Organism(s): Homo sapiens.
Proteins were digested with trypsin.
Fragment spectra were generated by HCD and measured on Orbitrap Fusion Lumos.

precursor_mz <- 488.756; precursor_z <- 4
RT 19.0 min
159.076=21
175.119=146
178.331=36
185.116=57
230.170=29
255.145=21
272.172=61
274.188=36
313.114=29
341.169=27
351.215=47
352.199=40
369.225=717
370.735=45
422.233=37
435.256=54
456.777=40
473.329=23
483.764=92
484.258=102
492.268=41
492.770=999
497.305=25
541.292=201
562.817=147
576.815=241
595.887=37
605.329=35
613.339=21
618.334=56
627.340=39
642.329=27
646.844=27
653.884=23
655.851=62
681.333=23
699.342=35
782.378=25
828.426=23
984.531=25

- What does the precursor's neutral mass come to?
  Applying (m/z − 1.00728) × 4 yields 1950.995 Da.

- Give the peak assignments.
  y(1) (175.12), y(2) (272.17), y(3) (369.23), y(3)²⁺ (185.12), y(4) (484.26), y(6) (642.33), y(7) (699.34), b(4)²⁺ (370.74), b(5)²⁺ (435.26), b(6) (984.53), b(6)²⁺ (492.77), b(7)²⁺ (541.29), b(8)²⁺ (576.82), b(9)²⁺ (627.34), b(10)²⁺ (655.85), y(2)-NH3 (255.15), y(3)-H2O (351.22), y(3)-NH3 (352.20), y(7)-H2O (681.33), y(7)-H2O²⁺ (341.17), y(8)-H2O (782.38), b(6)-H2O²⁺ (483.76), b(9)-H2O²⁺ (618.33), b(10)-H2O²⁺ (646.84), int TG (159.08), int PK(+229.16)EED (828.43), whole tag (230.17)

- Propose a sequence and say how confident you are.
  RPK(+229.16)EEDPATGTGDPPR
Match probability: 99%

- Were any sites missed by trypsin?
  Total missed: 1 (after K3).

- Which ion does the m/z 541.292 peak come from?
  The peak at m/z 541.292 belongs to b(7)²⁺, i.e. the first 7 residues (RPKEEDP), charge 2+.

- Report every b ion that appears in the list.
  b4, b5, b6, b7, b8, b9 and b10.